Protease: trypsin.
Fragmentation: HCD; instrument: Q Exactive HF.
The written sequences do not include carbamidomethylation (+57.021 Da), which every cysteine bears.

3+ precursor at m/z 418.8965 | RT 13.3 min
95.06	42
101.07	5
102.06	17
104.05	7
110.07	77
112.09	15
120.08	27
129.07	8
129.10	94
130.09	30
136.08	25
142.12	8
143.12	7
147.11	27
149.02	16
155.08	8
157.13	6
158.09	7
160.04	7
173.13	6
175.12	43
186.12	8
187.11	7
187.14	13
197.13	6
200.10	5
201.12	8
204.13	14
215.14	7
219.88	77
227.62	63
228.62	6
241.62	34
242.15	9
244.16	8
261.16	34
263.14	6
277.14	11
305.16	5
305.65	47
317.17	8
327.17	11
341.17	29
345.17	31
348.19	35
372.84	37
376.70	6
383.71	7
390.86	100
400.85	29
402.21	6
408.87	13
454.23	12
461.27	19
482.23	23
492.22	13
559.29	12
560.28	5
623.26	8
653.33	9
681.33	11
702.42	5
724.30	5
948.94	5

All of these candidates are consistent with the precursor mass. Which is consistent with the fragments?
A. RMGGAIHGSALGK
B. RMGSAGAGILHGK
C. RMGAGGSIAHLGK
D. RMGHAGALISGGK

D, peptide RMGHAGALISGGK. Looking at matched b and y ions, we get 3 for A, 3 for B, 3 for C and 13 for D.

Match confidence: confident
Peak annotations: 129.10 is y1-H2O, 110.07 is imm H, 305.65 is b6++, 348.19 is y4, 261.16 is y3, 241.62 is b4++, 345.17 is b3, 130.09 is y1-NH3, 341.17 is b7++, 147.11 is y1, 482.23 is b4, 461.27 is y5, 112.09 is imm R-NH3, 204.13 is y2, 454.23 is a4, 681.33 is b7, 277.14 is b5++, 653.33 is a7, 242.15 is GAL internal, 317.17 is a3, 186.12 is y2-H2O, 187.11 is y2-NH3, 104.05 is imm M, 702.42 is y8, 200.10 is AGA internal